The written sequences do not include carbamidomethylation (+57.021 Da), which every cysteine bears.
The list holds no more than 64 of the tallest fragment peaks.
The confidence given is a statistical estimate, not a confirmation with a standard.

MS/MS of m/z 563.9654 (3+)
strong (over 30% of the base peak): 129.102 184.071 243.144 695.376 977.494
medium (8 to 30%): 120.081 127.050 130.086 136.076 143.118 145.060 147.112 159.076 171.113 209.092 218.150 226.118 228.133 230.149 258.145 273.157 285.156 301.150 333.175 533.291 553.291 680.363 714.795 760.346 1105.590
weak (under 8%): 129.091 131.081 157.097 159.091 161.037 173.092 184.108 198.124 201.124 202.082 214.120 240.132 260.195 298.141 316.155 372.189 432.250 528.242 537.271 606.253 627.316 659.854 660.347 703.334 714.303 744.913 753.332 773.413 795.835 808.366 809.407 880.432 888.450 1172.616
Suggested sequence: [+43.0058]-TGVAVNKPAEFTVDAK
Confidence in the match: high
Calculated monoisotopic mass: 1688.8733 Da | Share of listed intensity explained: 73% | Bonds covered: 14 of 15 | Protein match: Filamin-A (FLNA, P21333) | Residues: 685-700 | Precursor neutral mass: 1688.874 Da | Order taken from the database: V5-N6
Interpreted peaks: {"147.112": "y1+", "218.150": "y2+", "333.175": "y3+", "432.250": "y4+", "533.291": "y5+", "680.363": "y6+", "809.407": "y7+", "880.432": "y8+", "977.494": "y9+", "1105.590": "y10+", "553.291": "y10++", "659.854": "y12++", "695.376": "y13++", "744.913": "y14++", "773.413": "y15++", "145.060": "b1+", "202.082": "b2+", "301.150": "b3+", "372.189": "b4+", "129.102": "y1-H2O+", "130.086": "y1-NH3+", "201.124": "y2-NH3+", "316.155": "y3-NH3+", "258.145": "y5-H2O++", "184.071": "b2-H2O+", "273.157": "a3+", "143.118": "int. VA-CO", "157.097": "int. GV", "171.113": "int. VA", "214.120": "int. VN", "228.133": "int. GVA", "243.144": "int. NK", "285.156": "int. AVN", "298.141": "int. PAE", "120.081": "Imm-F"}

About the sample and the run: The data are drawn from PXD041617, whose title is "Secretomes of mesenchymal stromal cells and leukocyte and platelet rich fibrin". Sample organism: Homo sapiens. The sample: material: L-PRF conditioned medium; extract: conditioned medium, 3 kDa ultrafiltration. Digested with trypsin. Instrument: LTQ Orbitrap Elite, HCD.